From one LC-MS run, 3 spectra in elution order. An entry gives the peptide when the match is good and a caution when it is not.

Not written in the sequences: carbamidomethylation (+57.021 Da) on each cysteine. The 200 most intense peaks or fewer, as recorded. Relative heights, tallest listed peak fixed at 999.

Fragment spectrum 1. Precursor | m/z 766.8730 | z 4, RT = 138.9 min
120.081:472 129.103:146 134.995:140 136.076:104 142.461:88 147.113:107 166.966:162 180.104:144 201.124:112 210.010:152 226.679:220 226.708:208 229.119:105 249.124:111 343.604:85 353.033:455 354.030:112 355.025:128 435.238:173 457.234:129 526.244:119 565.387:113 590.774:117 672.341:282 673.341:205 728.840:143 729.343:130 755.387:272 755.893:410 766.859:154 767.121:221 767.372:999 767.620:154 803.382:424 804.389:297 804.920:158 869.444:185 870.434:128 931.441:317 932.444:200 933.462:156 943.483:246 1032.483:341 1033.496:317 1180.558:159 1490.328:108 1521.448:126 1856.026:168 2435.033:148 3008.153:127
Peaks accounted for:
y3	435.238
y13++	755.387
y14++	804.920
y15++	869.444
b2	229.119
b10	1180.558
b10++	590.774
b12++	728.840
a2	201.124
immonium F	120.081
immonium Y	136.076
b12++ M+1	729.343
y13++ M+1	755.893
Candidate sequences:
- VEALTKEELEFEVPFRDLGFNGAPYR plus a calcium ion in place of two protons (+37.947 Da), site not determined (low, 40%)
- something else (low, 60%)
Neutral mass: 3063.463 Da

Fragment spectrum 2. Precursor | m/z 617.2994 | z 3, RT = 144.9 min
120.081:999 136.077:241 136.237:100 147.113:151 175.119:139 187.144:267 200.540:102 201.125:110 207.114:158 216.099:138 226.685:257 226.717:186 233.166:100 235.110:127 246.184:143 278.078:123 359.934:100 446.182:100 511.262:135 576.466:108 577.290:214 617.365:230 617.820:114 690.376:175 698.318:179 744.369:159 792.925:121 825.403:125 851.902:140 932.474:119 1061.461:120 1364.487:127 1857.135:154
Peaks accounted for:
y1	147.113
y2	246.184
y5	577.290
y6	690.376
y13++	744.369
y15++	851.902
b2	235.110
b6	698.318
b9	1061.461
a2	207.114
internal-LS	201.125
internal-SQ	216.099
immonium F	120.081
immonium Y	136.077
Candidate sequences:
- FSQLAEAYEVLSDEVK plus a sodium ion in place of a proton (+21.982 Da), site not determined (fairly high, 90%)
Protein match: DnaJ homolog subfamily A member 3, mitochondrial (DNAJA3, Q96EY1); Protein's organism: Homo sapiens; Neutral mass: 1848.876 Da

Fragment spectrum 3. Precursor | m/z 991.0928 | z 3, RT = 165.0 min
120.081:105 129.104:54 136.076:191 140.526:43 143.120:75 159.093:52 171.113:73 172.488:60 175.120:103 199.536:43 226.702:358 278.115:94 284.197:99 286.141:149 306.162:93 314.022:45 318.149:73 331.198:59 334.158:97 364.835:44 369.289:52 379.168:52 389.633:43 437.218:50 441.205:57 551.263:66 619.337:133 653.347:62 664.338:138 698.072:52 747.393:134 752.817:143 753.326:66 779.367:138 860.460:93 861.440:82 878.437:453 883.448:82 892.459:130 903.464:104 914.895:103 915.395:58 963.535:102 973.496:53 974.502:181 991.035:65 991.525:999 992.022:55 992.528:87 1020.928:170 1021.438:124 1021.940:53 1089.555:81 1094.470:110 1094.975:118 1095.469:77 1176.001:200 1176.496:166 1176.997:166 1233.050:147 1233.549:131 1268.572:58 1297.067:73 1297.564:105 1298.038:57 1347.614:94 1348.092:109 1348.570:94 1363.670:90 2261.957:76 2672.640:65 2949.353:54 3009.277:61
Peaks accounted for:
y1	175.120
y14++	914.895
y16++	1020.928
y17++	1094.470
y18++	1176.001
y20++	1297.067
b2	278.115
immonium F	120.081
immonium Y	136.076
immonium W	159.093
y14++ M+1	915.395
y16++ M+1	1021.438
y16++ M+2	1021.940
y17++ M+1	1094.975
y17++ M+2	1095.469
y18++ M+1	1176.496
y18++ M+2	1176.997
y20++ M+1	1297.564
Candidate sequences:
- NYTEIYFPDMQEEEAWLQQCAQR + a sodium ion in place of a proton (+21.982 Da) (site open) (low, 40%)
- something else (low, 60%)
Neutral mass: 2970.257 Da

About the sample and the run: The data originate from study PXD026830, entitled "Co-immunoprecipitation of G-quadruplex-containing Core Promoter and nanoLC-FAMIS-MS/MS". This one is from Homo sapiens. Experimental condition: strain: HEK293T; material: nuclear extract; extract: pull-down with biotinylated G4-containing core promoter DNA; treatment: TMPyP4; dose: 20 µM. The proteins had been digested by trypsin. The mass spectrometer used was Orbitrap Exploris 480, with HCD as the fragmentation method.